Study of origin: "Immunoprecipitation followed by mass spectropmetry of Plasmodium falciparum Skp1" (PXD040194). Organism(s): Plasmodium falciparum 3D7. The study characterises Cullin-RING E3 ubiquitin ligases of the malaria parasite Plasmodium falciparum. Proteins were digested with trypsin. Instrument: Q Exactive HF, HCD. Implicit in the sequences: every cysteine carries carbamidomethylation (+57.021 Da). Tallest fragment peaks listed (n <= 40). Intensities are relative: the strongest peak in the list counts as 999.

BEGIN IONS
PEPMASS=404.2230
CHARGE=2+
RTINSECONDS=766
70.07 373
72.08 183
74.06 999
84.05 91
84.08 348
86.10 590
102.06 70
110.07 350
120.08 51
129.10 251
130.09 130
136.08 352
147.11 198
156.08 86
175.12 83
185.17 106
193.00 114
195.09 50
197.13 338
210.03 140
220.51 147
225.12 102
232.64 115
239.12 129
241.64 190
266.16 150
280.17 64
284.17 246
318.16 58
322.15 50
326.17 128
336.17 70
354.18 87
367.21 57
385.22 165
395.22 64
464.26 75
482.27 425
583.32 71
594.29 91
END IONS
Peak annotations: 147.11 -> y1+ +K | 284.17 -> y2+ +H | 385.22 -> y3+ +T | 482.27 -> y4+ +P | 241.64 -> y4++ | 583.32 -> y5+ +T | 225.12 -> b2+ +[Gln->pyro-Glu]-QL | 326.17 -> b3+ +T | 129.10 -> y1-H2O+ | 130.09 -> y1-NH3+ | 266.16 -> y2-H2O+ | 367.21 -> y3-H2O+ | 464.26 -> y4-H2O+ | 232.64 -> y4-H2O++ | 84.05 -> a1+ | 197.13 -> a2+ | 395.22 -> prec-H2O++ | 239.12 -> internal TH | 318.16 -> internal PTH-H2O | 336.17 -> internal PTH | 70.07 -> imm. P | 74.06 -> imm. T | 84.08 -> imm. K-NH3 | 86.10 -> imm. L/I | 110.07 -> imm. H
Peptide call: [Gln->pyro-Glu]-QLTPTHK - firm, 99%
Modified residues: cyclisation to pyroglutamate on the N-terminus | Calculated monoisotopic mass: 806.4287 Da | Explained intensity: 77% | Bond coverage: 5 of 6 | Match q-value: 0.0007 | Protein: Acyl-CoA synthetase (PF3D7_1238800, Q8I535) | Residues: 763-769 | Species: Plasmodium falciparum | Neutral mass: 806.431 Da | Order not shown by the fragments: Q1-L2